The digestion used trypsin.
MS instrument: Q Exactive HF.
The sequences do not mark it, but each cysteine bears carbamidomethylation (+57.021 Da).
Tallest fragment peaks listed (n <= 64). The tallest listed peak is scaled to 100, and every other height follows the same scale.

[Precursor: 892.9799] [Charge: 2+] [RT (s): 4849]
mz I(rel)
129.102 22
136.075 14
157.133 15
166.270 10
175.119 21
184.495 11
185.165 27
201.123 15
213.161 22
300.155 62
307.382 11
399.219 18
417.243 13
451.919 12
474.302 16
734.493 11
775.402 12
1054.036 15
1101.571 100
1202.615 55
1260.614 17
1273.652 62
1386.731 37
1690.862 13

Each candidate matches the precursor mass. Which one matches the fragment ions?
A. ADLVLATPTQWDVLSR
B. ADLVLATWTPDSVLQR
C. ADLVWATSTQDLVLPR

Which one? A, ADLVLATPTQWDVLSR. b and y ions matched: 9 for A, 7 for B and 4 for C.

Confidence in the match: 99%
Explained peaks: y1+ at 175.119, LV-CO internal at 185.165, LS internal at 201.123, LV internal at 213.161, b3+ at 300.155, b4+ at 399.219, y4+ at 474.302, y6+ at 775.402, y9+ at 1101.571, y10+ at 1202.615, y11+ at 1273.652, y12+ at 1386.731